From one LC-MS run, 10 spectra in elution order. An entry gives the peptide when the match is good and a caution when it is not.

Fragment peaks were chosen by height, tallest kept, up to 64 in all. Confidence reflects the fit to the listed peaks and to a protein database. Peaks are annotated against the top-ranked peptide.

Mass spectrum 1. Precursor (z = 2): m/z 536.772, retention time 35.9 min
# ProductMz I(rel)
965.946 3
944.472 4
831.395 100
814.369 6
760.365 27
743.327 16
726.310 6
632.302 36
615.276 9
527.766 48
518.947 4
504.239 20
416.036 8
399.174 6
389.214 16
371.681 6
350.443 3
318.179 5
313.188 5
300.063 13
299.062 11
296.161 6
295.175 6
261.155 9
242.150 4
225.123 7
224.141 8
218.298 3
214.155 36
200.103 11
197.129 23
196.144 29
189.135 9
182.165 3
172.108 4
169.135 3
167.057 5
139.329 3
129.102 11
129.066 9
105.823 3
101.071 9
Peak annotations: 189.135 [y1 +R[Methyl]], 318.179 [y2 +E], 389.214 [y3 +A], 504.239 [y4 +D], 632.302 [y5 +Q], 760.365 [y6 +Q], 831.395 [y7 +A], 944.472 [y8 +I], 242.150 [b2 +QI], 313.188 [b3 +A], 172.108 [y1-NH3], 615.276 [y5-NH3], 743.327 [y6-NH3], 371.681 [y6-H2O(2+)], 814.369 [y7-NH3], 224.141 [b2-H2O], 225.123 [b2-NH3], 295.175 [b3-H2O], 296.161 [b3-NH3], 101.071 [a1], 214.155 [a2], 527.766 [precursor-H2O(2+)], 200.103 [internal-AQ]
Top candidate: QIAQQDAER[Methyl], probability 85% or QIAQQDAE[Methyl]R, probability 5%

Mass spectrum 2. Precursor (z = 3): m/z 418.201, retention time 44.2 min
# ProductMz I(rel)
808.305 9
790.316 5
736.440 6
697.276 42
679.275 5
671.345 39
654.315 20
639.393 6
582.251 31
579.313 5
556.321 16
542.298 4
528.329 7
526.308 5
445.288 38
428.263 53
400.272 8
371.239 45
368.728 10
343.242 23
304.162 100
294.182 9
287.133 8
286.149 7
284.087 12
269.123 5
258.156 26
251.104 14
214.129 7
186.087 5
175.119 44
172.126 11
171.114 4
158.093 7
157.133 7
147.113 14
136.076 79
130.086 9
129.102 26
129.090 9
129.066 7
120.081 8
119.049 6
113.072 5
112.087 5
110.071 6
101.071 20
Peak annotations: 175.119 [y1 +R], 304.162 [y2 +E], 582.251 [y4 +YD], 697.276 [y5 +D], 258.156 [b2 +RT], 371.239 [b3 +L], 428.263 [b4 +G], 556.321 [b5 +Q], 671.345 [b6 +D], 158.093 [y1-NH3], 286.149 [y2-H2O], 287.133 [y2-NH3], 679.275 [y5-H2O], 808.305 [y6-NH3], 654.315 [b6-NH3], 343.242 [a3], 171.114 [internal-LG], 186.087 [internal-GQ], 101.071 [imm Q], 112.087 [imm R-NH3], 136.076 [imm Y]
Top candidate: RTLGQDYDER, probability 99%

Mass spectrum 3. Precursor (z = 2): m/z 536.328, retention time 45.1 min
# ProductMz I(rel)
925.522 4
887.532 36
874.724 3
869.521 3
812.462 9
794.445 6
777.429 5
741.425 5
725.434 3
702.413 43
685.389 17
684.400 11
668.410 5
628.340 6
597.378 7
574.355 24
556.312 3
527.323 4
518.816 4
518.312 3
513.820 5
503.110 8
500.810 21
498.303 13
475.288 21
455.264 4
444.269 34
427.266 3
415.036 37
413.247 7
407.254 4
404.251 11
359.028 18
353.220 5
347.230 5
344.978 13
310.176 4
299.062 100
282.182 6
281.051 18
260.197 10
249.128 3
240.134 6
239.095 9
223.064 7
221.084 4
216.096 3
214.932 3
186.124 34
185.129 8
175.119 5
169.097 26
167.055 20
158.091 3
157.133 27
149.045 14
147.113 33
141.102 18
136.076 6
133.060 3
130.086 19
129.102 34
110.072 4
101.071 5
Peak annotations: 147.113 [y1 +K], 260.197 [y2 +L], 347.230 [y3 +S], 404.251 [y4 +G], 475.288 [y5 +A], 574.355 [y6 +V], 702.413 [y7 +Q], 887.532 [y8 +K[Carbamidomethyl]], 444.269 [y8(2+)], 500.810 [y9(2+) +L], 185.129 [b2 +AL], 498.303 [b4 +K[Carbamidomethyl]Q], 597.378 [b5 +V], 668.410 [b6 +A], 725.434 [b7 +G], 812.462 [b8 +S], 129.102 [y1-H2O], 130.086 [y1-NH3], 684.400 [y7-H2O], 685.389 [y7-NH3], 869.521 [y8-H2O], 353.220 [b3-NH3], 794.445 [b8-H2O], 157.133 [a2], 527.323 [precursor-H2O(2+)], 216.096 [internal-AGS], 427.266 [internal-LK[Carbamidomethyl]Q], 101.071 [imm Q]
Top candidate: ALK[Carbamidomethyl]QVAGSLK, probability 90%

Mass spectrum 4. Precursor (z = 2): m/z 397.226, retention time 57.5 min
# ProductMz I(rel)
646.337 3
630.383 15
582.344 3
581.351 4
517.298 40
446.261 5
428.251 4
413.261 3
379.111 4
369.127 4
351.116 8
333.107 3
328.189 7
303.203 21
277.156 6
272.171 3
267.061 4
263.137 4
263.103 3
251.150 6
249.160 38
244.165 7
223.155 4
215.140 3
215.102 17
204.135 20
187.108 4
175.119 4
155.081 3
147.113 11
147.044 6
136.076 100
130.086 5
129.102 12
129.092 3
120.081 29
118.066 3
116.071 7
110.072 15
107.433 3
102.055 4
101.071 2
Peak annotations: 147.113 [y1 +K], 204.135 [y2 +G], 303.203 [y3 +V], 446.261 [y4 +E[Methyl]], 517.298 [y5 +A], 630.383 [y6 +L], 277.156 [b2 +YL], 129.102 [y1-H2O], 130.086 [y1-NH3], 187.108 [y2-NH3], 428.251 [y4-H2O], 249.160 [a2], 215.102 [internal-AE[Methyl]], 328.189 [internal-LAE[Methyl]], 136.076 [imm Y]
Top candidate: YLAE[Methyl]VGK, probability 90%

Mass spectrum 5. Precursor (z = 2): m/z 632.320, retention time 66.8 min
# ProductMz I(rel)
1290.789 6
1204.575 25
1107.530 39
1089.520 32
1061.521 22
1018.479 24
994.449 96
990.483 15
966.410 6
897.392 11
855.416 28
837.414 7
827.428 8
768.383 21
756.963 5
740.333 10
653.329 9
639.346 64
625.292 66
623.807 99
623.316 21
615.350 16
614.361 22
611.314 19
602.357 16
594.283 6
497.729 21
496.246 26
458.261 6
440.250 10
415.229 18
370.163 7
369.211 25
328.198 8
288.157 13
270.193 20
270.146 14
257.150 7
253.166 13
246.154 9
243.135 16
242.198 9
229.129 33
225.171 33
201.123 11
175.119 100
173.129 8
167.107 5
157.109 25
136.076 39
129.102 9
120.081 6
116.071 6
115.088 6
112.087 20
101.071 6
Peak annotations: no ion series assigned
Top candidate: not identified

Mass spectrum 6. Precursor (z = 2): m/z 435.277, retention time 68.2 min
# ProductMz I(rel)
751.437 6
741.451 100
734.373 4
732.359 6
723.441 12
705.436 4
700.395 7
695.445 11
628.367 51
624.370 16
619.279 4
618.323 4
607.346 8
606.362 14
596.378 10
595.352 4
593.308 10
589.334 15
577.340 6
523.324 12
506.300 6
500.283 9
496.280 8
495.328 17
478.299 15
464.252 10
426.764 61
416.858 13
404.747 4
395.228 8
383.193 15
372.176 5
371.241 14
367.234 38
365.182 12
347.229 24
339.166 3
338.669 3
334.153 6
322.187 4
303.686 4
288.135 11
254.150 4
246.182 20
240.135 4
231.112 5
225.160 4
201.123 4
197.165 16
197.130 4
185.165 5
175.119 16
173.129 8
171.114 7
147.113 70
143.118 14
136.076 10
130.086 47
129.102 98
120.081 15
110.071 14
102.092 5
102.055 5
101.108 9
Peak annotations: 147.113 [y1 +K], 246.182 [y2 +V], 347.229 [y3 +T], 628.367 [y6 +D[Dehydrated]AI], 741.451 [y7 +I], 523.324 [b5], 624.370 [b6 +T], 723.441 [b7 +V], 129.102 [y1-H2O], 130.086 [y1-NH3], 225.160 [b2-NH3], 506.300 [b5-NH3], 606.362 [b6-H2O], 607.346 [b6-NH3], 303.686 [b6-H2O(2+)], 705.436 [b7-H2O], 101.108 [a1], 495.328 [a5], 596.378 [a6], 695.445 [a7], 426.764 [precursor-NH3(2+)], 173.129 [internal-TV-CO], 201.123 [internal-TV], 383.193 [internal-D[Dehydrated]AIT], 395.228 [internal-ID[Dehydrated]AI]
Top candidate: KID[Dehydrated]AITVK, probability 85%

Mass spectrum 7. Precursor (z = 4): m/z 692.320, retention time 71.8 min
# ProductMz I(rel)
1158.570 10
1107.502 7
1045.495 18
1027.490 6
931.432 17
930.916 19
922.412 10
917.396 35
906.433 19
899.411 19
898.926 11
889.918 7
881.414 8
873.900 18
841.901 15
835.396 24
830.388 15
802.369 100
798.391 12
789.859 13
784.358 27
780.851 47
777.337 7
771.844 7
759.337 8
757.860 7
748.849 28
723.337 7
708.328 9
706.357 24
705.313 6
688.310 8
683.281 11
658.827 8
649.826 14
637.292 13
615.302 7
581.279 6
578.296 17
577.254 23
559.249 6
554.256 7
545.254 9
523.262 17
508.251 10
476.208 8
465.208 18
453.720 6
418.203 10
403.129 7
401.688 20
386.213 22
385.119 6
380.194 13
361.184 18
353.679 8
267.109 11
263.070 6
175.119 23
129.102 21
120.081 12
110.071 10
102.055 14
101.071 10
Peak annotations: no ion series assigned
Top candidate: unidentified

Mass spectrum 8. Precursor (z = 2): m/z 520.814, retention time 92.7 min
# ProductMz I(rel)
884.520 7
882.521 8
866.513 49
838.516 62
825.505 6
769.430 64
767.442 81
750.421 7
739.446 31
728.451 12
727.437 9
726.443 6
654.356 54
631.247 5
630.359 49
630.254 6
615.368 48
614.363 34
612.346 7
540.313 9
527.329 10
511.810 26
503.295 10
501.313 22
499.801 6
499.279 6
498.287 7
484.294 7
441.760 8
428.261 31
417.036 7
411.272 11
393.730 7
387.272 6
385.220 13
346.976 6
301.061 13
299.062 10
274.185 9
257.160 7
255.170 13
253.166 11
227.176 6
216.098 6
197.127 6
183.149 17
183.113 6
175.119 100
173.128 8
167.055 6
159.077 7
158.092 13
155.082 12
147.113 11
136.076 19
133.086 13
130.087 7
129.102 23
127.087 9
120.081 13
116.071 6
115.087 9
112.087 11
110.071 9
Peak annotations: 175.119 [y1 +R], 274.185 [y2 +V], 387.272 [y3 +L], 501.313 [y4 +N], 630.359 [y5 +E], 393.730 [y6(2+) +R], 255.170 [b2 +[Formyl]-LI], 411.272 [b3 +R], 540.313 [b4 +E], 654.356 [b5 +N], 767.442 [b6 +L], 866.513 [b7 +V], 158.092 [y1-NH3], 257.160 [y2-NH3], 484.294 [y4-NH3], 612.346 [y5-H2O], 769.430 [y6-NH3], 385.220 [y6-NH3(2+)], 882.521 [y7-NH3], 441.760 [y7-NH3(2+)], 750.421 [b6-NH3], 227.176 [a2], 739.446 [a6], 838.516 [a7], 511.810 [precursor-H2O(2+)], 112.087 [imm R-NH3]
Top candidate: [Formyl]-LIRENLVR, probability 90%

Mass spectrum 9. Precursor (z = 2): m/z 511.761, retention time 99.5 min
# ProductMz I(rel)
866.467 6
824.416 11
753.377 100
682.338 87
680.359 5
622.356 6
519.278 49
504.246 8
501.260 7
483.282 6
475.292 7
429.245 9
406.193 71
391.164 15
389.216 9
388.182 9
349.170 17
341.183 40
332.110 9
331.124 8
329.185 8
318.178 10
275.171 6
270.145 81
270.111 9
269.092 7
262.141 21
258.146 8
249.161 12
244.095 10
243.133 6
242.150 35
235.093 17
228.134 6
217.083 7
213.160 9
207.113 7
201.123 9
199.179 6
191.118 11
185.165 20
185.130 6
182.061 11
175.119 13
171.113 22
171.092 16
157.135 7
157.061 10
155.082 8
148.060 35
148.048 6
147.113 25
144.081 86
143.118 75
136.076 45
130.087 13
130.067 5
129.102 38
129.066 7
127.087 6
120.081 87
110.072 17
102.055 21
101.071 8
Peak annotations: 147.113 [y1 +K], 262.141 [y2 +D], 349.170 [y3 +S], 406.193 [y4 +G], 519.278 [y5 +I], 682.338 [y6 +Y], 753.377 [y7 +A], 866.467 [y8 +L], 157.061 [b2 +[Formyl]-GA], 270.145 [b3 +L], 341.183 [b4 +A], 504.246 [b5 +Y], 129.102 [y1-H2O], 130.087 [y1-NH3], 388.182 [y4-H2O], 501.260 [y5-H2O], 129.066 [a2], 242.150 [a3], 143.118 [internal-IG-CO], 157.135 [internal-AL-CO], 171.113 [internal-IG], 185.130 [internal-AL], 258.146 [internal-IGS], 136.076 [imm Y]
Top candidate: [Formyl]-GALAYIGSDK, probability 90%

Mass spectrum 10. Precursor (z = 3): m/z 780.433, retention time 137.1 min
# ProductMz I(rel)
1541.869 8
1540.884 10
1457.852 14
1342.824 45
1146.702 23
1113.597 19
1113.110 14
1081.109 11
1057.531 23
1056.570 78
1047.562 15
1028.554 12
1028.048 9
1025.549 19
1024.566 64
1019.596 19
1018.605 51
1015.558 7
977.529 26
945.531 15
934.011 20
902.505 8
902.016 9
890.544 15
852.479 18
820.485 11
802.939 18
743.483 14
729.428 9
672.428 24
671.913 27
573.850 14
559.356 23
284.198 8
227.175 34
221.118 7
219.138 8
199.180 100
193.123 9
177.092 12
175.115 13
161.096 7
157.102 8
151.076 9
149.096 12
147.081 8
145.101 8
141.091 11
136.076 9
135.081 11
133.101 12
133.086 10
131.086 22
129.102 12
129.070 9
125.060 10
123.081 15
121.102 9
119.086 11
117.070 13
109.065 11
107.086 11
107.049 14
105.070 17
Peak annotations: 559.356 [y5], 743.483 [y7 +AI], 890.544 [y8 +F], 1018.605 [y10 +GA], 1146.702 [y11 +K], 573.850 [y11(2+)], 1342.824 [y13 +PV], 671.913 [y13(2+)], 1457.852 [y14 +D], 729.428 [y14(2+)], 802.939 [y15(2+) +M[Oxidation]], 852.479 [y16(2+) +V], 934.011 [y17(2+) +Y], 977.529 [y18(2+) +S], 1028.048 [y19(2+) +T], 1056.570 [y20(2+) +G], 1113.110 [y21(2+) +L], 227.175 [b2 +IL], 284.198 [b3 +G], 1540.884 [y15-CH4SO], 820.485 [y16-CH4SO(2+)], 902.016 [y17-CH4SO(2+)], 945.531 [y18-CH4SO(2+)], 1024.566 [y20-CH4SO(2+)], 1047.562 [y20-H2O(2+)], 1081.109 [y21-CH4SO(2+)], 199.180 [a2], 136.076 [imm Y], 1028.554 [y19(2+)+i]
Top candidate: ILGTSYVM[Oxidation]DPVKGAFAIGTLIR selected as M+1, probability 99%

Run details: Source organism: Saccharomyces cerevisiae. The study asks how assembly of respiratory complex IV and ATP synthase (complex V) is coordinated in yeast mitochondria, identifying the protein Mra1 as a brake on complex IV assembly. Mitochondria from wild-type and knockout yeast were analysed by complexome profiling (blue-native gel slices) and by differential label-free proteomics of triplicate mitochondrial preparations. Mitochondria solubilised in digitonin for blue-native PAGE slices, or in Laemmli buffer for SDS-PAGE sections; in-gel tryptic digestion; nano-LC C18 reversed phase; Orbitrap Exploris 480, positive mode, data-dependent HCD MS/MS, label-free. Sample conditions: material: mitochondria. The peptides result from digestion with trypsin. Note that the instrument was Orbitrap Exploris 480.